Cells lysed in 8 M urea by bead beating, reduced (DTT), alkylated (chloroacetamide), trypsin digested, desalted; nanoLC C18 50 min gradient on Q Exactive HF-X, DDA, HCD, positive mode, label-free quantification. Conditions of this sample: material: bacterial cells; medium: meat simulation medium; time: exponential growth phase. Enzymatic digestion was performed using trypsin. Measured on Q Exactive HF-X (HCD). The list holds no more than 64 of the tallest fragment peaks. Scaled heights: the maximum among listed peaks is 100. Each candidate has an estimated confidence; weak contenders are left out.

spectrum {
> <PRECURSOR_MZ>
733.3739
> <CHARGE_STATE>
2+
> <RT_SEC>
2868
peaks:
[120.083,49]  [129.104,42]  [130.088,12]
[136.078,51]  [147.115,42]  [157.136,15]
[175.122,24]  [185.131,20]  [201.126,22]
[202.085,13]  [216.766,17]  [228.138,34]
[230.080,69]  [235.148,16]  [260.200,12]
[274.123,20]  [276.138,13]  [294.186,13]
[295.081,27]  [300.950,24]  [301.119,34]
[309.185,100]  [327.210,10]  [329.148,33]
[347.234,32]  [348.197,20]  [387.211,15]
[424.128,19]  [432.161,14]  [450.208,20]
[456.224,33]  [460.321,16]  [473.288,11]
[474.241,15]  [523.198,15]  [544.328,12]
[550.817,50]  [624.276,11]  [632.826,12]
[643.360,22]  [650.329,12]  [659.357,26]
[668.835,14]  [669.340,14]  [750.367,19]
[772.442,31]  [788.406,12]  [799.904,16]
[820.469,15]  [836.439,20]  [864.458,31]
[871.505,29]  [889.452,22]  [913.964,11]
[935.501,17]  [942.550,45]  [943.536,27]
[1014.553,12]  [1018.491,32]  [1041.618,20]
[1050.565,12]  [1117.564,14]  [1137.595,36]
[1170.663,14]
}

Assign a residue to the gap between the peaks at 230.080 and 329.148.
Peak-to-peak difference 99.068; matches valine (V), residue mass 99.068.

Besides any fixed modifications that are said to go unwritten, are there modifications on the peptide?
Yes, specifically deamidation on N11.

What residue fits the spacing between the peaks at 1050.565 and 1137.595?
The interval measures 87.030 and matches serine (S), residue mass 87.032.

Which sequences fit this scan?
NDVSSVTLSIN[+0.9840]GMK
How sure: fairly confident
Close rivals: none

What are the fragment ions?
* 129.104 = y_1-H2O+
* 130.088 = y_1-NH3+
* 147.115 = y_1+
* 202.085 = a_2+
* 230.080 = b_2+
* 329.148 = b_3+
* 450.208 = y_4+
* 650.329 = y_6+
* 864.458 = y_8+
* 1050.565 = y_10+
* 1137.595 = y_11+

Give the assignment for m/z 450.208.
The identity of the m/z 450.208 peak is y_4+: the last 4 residues (NGMK), charge 1+.